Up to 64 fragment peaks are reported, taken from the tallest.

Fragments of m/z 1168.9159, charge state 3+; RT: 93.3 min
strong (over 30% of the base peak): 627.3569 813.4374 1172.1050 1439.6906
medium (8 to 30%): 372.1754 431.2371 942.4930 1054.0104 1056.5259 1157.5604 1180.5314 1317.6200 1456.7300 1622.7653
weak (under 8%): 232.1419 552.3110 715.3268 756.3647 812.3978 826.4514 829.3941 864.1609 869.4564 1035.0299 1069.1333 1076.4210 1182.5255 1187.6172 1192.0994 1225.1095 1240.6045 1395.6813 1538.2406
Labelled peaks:
y2: 232.14
y4: 431.24
y6: 627.36
y7: 813.44
y9: 1056.53
y10: 1157.56
b10: 1180.53
b14: 1622.77
internal-LEE: 372.18
Top candidate: FLLPASDC[Carbamidomethyl]EFTIDLLLEELQTDQWPVQAGR, 90%
Modifications: carbamidomethylation on C8
Molecular formula: C158H242N38O50S
Calculated mass: 3503.7283 Da
Precursor error: -0.7 ppm
Cleavages seen: 8 of 29
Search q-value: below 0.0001

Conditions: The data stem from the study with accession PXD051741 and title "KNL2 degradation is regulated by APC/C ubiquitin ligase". Taxon: Arabidopsis thaliana. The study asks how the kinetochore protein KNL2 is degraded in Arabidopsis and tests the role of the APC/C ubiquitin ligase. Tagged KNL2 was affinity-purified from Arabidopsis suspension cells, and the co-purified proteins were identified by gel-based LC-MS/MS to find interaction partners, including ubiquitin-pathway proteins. Sample conditions: extract: IgG bead affinity purification, in-gel tryptic digest. Proteins were proteolysed with trypsin. Spectrometer: maXis.